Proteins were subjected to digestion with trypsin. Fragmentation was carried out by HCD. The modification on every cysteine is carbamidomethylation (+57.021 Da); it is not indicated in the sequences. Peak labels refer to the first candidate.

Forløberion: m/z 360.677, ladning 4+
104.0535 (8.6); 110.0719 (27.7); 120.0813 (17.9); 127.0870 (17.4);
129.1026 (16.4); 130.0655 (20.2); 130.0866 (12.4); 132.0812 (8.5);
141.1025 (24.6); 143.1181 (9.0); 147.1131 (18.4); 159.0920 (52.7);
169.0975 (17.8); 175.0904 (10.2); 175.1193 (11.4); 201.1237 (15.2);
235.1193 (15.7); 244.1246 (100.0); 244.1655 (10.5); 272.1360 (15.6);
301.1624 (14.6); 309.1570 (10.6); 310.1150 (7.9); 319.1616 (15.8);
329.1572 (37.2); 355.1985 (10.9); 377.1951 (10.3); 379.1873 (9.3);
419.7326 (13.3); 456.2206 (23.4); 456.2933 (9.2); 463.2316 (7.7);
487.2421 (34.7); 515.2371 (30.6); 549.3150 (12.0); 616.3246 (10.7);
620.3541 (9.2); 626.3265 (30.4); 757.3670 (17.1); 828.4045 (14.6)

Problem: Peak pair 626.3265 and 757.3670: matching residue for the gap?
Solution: Gap of 131.0405 observed, consistent with residue mass 131.0405 for methionine (M).

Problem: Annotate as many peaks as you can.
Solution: 147.11 (y(1) +K), 319.16 (y(3) +GD), 456.22 (y(4) +H), 626.33 (y(6) +GI), 757.37 (y(7) +M), 379.19 (y(7)++), 828.40 (y(8) +A), 463.23 (y(9)++ +P), 309.16 (y(9)+++), 272.14 (b(2) +RD), 329.16 (b(3) +G), 515.24 (b(4) +W), 129.10 (y(1)-H2O), 130.09 (y(1)-NH3), 301.16 (a(3)), 487.24 (a(4)), 141.10 (internal PA-CO), 169.10 (internal PA), 310.12 (internal HGD), 104.05 (immonium M), 110.07 (immonium H), 159.09 (immonium W)

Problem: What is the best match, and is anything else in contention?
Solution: RDGWPAMGIHGDK - 99%

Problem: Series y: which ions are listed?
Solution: y1, y3, y4, y6, y7, y8 and y9.

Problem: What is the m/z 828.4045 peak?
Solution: Peak m/z 828.4045 -> y(8): the last 8 residues (AMGIHGDK), charge 1+.

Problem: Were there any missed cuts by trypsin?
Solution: Cleavage did not occur after R1; the total is 1.

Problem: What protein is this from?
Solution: Probable ATP-dependent RNA helicase DDX5 (DDX5, P17844), residues 363 to 375.